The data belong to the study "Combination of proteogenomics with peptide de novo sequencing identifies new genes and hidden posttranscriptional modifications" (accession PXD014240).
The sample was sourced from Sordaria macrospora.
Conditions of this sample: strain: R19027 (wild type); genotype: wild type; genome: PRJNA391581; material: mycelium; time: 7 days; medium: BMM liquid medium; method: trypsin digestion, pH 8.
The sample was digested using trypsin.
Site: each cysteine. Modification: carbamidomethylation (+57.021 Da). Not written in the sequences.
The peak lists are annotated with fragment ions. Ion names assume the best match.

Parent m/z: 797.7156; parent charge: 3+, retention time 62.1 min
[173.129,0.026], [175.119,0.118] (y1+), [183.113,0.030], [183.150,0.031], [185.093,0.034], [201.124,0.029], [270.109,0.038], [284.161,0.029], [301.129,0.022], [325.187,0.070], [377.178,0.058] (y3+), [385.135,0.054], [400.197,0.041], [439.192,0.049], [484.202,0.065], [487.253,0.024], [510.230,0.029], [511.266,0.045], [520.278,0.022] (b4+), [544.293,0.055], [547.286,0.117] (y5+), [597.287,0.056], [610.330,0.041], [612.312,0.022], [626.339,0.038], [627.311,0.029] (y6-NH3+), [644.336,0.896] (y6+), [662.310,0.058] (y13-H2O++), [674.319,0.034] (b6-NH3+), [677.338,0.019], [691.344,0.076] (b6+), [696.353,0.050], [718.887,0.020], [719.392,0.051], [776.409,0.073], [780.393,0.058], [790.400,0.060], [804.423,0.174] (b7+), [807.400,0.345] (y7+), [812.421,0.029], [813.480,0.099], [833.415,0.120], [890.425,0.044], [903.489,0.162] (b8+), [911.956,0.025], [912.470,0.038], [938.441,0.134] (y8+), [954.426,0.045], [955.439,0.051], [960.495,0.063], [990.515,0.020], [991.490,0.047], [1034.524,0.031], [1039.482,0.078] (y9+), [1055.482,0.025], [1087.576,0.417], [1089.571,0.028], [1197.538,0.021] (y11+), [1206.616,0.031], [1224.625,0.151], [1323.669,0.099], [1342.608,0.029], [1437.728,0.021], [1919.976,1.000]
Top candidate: KDLYGNIVM[+15.9949]SGGTTMYPGLSDR - likely / KDLYGNIVMSGGTTM[+15.9949]YPGLSDR - unlikely
Measured neutral mass: 2390.125 Da